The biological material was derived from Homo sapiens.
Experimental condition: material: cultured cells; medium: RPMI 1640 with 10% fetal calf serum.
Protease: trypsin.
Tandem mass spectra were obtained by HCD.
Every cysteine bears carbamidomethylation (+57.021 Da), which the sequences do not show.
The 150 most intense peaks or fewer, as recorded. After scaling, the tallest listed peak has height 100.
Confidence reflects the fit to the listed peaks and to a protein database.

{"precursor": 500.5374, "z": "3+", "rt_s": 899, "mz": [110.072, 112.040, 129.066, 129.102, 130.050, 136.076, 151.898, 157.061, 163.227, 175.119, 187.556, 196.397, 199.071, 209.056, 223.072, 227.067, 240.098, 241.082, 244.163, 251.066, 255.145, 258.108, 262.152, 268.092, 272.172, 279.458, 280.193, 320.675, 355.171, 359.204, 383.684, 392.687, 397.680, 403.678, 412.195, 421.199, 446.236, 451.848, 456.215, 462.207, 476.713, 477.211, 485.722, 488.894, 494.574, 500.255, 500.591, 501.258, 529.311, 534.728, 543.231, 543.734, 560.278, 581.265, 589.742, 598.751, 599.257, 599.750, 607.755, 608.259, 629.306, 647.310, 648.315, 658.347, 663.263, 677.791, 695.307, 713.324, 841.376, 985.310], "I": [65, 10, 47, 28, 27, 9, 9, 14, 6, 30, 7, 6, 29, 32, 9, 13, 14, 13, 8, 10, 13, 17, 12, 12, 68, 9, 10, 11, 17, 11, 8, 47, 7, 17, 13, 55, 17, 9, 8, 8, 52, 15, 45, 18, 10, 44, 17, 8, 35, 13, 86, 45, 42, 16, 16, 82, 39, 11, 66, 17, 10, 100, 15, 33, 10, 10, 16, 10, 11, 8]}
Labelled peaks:
110.07  imm H
129.07  a1
157.06  b1
175.12  y1
255.15  y2-NH3
258.11  a2
268.09  b2-H2O
272.17  y2
359.20  y3
383.68  y7-H2O²⁺
392.69  y7²⁺
412.20  y8-H2O²⁺
421.20  y8²⁺
446.24  y4
476.71  y9-H2O²⁺
477.21  y9-H2O²⁺+i
485.72  y9²⁺
534.73  y10-NH3²⁺
543.23  y10²⁺
543.73  y10²⁺+i
560.28  y5
598.75  y11-H2O²⁺
599.26  y11-H2O²⁺+i
607.76  y11²⁺
608.26  y11²⁺+i
629.31  y6-H2O
647.31  y6
648.32  y6+i
663.26  y12-H2O²⁺
Ranked matches:
1. [Acetyl]-NEEDEGHSNSSPR, 99%
Mods: acetylation on the N-terminus
Chemical formula: C57H86N20O28
Calculated monoisotopic mass: 1498.5920 Da
Protein match: Heterogeneous nuclear ribonucleoprotein D0 (HNRNPD, Q14103)
Location: 73-85
Measured neutral mass: 1498.590 Da